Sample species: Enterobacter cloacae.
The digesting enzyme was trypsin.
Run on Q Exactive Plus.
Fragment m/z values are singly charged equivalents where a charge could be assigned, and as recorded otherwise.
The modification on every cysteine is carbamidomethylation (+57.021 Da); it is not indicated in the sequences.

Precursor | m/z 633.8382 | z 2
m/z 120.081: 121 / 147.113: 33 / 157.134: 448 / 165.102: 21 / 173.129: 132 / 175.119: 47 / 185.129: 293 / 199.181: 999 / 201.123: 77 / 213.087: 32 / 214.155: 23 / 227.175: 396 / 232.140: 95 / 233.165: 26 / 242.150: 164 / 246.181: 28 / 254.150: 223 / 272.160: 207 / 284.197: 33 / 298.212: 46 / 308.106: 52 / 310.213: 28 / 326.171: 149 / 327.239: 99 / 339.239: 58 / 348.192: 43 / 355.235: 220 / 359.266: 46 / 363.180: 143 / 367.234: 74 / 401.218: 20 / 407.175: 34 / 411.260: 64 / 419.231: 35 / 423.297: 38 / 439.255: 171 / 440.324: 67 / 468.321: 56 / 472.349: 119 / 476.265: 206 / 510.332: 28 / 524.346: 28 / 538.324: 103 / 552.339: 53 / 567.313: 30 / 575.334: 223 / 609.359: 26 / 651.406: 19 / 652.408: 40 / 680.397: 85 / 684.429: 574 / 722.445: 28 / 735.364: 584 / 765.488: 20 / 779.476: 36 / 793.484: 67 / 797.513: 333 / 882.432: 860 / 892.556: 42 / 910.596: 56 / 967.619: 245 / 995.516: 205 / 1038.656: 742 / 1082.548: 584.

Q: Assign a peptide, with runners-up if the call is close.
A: ALSLFCVIMGR
Posterior probability: 99%

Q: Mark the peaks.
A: immonium F = 120.081, a2 = 157.134, internal-LS-CO = 173.129, y1 = 175.119, b2 = 185.129, internal-LS = 201.123, y2 = 232.140, b3-H2O = 254.150, b3 = 272.160, internal-FC = 308.106, internal-SLF = 348.192, y3 = 363.180, b4-H2O = 367.234, internal-FCV = 407.175, y4 = 476.265, y5 = 575.334, y6 = 735.364, y7 = 882.432, y8 = 995.516, y9 = 1082.548

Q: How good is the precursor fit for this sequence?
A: The calculated m/z equals 633.8385; accordingly, the error equals -0.5 ppm.

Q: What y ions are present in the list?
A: y1, y2, y3, y4, y5, y6, y7, y8 and y9.

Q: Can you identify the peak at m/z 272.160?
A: The ion b3 accounts for m/z 272.160: the first 3 residues (ALS), charge 1+.